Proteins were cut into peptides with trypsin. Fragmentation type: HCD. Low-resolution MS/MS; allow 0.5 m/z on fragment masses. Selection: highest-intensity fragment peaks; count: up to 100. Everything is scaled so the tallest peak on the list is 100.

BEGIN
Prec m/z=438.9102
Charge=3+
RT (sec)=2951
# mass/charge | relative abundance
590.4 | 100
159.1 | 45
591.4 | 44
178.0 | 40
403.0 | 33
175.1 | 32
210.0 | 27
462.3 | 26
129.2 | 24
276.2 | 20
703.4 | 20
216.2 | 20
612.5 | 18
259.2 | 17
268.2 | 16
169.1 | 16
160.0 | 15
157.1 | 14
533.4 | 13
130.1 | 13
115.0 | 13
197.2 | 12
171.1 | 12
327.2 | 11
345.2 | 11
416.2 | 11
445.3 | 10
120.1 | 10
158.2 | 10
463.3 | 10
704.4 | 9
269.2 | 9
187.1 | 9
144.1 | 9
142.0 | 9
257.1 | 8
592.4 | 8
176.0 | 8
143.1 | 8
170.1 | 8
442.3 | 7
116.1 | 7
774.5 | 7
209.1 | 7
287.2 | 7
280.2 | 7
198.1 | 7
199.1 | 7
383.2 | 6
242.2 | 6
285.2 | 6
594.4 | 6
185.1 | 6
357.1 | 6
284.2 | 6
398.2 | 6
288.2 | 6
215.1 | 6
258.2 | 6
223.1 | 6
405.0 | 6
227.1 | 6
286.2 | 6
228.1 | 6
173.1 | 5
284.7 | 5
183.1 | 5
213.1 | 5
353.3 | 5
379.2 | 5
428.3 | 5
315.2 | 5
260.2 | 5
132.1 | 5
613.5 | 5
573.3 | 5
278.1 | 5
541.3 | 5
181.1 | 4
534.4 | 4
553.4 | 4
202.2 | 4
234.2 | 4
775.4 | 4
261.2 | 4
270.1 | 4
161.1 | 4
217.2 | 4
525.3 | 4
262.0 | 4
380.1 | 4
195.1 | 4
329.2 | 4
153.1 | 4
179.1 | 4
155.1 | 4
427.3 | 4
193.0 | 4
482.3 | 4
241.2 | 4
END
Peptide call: SKEPVALGAWTR - 99%
Modifications: none
Molecular formula: C59H95N17O17
Monoisotopic mass: 1313.7092 Da
Matched intensity: 43%
Backbone bonds with an ion: 10 of 11
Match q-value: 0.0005
Observed mass: 1313.709 Da
Assignments:
590.4: y5
159.1: W immonium
591.4: y5 iso1
175.1: y1
462.3: y3
276.2: y2
703.4: y6
216.2: b2
612.5: b6
259.2: y2-NH3
157.1: y1-H2O
533.4: y4
327.2: b3-H2O
345.2: b3
445.3: y3-NH3
463.3: y3 iso1
704.4: y6 iso1
442.3: b4
774.5: y7
613.5: b6 iso1
541.3: b5
534.4: y4 iso1
775.4: y7 iso1